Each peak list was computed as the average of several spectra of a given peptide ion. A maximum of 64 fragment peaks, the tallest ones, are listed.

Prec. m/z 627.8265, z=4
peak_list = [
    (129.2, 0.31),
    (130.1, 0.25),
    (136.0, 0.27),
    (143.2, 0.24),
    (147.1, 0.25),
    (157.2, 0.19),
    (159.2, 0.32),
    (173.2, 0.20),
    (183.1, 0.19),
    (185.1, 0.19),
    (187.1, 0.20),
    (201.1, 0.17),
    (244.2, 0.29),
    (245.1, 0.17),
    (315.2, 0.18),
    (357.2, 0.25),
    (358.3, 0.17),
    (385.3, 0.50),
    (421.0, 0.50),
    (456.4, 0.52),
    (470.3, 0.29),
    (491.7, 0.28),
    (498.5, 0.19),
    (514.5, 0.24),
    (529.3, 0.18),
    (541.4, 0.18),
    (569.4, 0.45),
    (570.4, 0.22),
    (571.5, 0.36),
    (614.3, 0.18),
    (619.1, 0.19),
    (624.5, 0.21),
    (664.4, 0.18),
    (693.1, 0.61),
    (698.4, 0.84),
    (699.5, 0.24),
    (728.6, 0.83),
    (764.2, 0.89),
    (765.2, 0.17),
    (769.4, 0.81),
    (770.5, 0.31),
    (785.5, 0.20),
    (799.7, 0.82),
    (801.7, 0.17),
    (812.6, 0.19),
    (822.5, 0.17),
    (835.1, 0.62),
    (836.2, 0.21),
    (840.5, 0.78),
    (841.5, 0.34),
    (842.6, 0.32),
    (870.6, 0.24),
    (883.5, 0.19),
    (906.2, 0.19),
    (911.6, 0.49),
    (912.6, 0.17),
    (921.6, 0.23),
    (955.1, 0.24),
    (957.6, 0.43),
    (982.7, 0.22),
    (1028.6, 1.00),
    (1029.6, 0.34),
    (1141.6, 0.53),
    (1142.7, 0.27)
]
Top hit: RPSEVEAAAAAAGWLADEEARPLK
Confidence in the match: 99%
PTMs: none; Calculated monoisotopic mass: 2507.2769 Da; Share of listed intensity explained: 72%; Bond coverage: 14 of 23; Stretches of unproven order: R1-E4, G13-W14, D17-R21, P22-L23
Peak assignments:
y1 +K 147.1
y3 +PL 357.2
y8 957.6
y9 +A 1028.6
y10 +L 1141.6
y10²⁺ 571.5
y12²⁺ +GW 693.1
y13²⁺ +A 728.6
y14²⁺ +A 764.2
y15²⁺ +A 799.7
y16²⁺ +A 835.1
y17²⁺ +A 870.6
y18²⁺ +A 906.2
b4 470.3
b5 +V 569.4
b6 +E 698.4
b7 +A 769.4
b7²⁺ 385.3
b8 +A 840.5
b8²⁺ 421.0
b9 +A 911.6
b9²⁺ 456.4
b10 +A 982.7
b8-H2O 822.5
a1 129.2
a5 541.4
a9 883.5
imm(W) 159.2
b5 M+1 570.4
b6 M+1 699.5
b7 M+1 770.5
b8 M+1 841.5
b9 M+1 912.6
y9 M+1 1029.6
y10 M+1 1142.7

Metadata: Sample origin: Zea mays. MS/MS fragmentation: HCD. Expect fragment mass errors of up to 0.5 m/z.